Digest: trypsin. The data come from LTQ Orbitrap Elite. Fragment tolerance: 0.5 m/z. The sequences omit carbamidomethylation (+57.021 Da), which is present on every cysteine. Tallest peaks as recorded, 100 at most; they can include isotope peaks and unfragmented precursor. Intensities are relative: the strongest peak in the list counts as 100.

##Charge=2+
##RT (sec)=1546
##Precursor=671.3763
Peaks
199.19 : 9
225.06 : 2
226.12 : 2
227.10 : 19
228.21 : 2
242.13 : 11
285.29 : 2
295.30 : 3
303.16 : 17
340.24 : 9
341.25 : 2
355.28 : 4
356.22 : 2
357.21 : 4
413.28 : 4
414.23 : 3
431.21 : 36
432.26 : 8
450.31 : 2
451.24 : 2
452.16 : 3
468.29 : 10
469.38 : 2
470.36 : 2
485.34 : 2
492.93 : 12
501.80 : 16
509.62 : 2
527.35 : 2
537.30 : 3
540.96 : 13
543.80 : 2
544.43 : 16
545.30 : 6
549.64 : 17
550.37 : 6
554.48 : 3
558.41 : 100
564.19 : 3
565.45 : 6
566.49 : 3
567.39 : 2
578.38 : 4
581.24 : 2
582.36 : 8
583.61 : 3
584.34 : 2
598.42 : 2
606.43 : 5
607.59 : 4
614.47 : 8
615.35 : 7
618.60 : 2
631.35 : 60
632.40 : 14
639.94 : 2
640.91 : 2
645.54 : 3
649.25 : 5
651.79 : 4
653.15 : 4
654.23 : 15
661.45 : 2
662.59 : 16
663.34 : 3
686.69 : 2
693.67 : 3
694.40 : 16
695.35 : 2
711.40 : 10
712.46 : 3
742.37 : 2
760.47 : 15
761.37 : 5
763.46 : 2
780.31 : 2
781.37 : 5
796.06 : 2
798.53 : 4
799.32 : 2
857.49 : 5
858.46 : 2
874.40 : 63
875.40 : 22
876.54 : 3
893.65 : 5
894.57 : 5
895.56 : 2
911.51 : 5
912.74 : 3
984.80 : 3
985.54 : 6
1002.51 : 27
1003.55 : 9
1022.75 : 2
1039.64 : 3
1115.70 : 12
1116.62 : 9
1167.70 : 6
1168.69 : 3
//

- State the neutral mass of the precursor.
  Subtract 1.00728 from the m/z and multiply the result by 2: 1340.738 Da.

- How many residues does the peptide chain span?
  11 residues in total.

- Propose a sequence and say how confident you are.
  LLLQNESLQQR [almost certain]

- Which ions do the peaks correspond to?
  199.19 a2, 227.10 b2, 303.16 y2, 340.24 b3, 413.28 y3-H2O, 431.21 y3, 432.26 y3 13C, 450.31 b4-H2O, 451.24 b4-NH3, 468.29 b4, 469.38 b4 13C, 492.93 y8-H2O^2+, 501.80 y8^2+, 527.35 y4-NH3, 544.43 y4, 545.30 y4 13C, 558.41 y9^2+, 582.36 b5, 631.35 y5, 632.40 y5 13C, 662.59 prec-H2O^2+, 694.40 b6-NH3, 695.35 b6-NH3 13C, 711.40 b6, 712.46 b6 13C, 760.47 y6, 761.37 y6 13C, 781.37 b7-NH3, 798.53 b7, 857.49 y7-NH3, 858.46 y7-NH3 13C, 874.40 y7, 875.40 y7 13C, 911.51 b8, 985.54 y8-NH3, 1002.51 y8, 1003.55 y8 13C, 1039.64 b9, 1115.70 y9, 1116.62 y9 13C, 1167.70 b10, 1168.69 b10 13C

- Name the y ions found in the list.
  y2, y3, y4, y5, y6, y7, y8 and y9.

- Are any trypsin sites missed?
  Zero missed sites.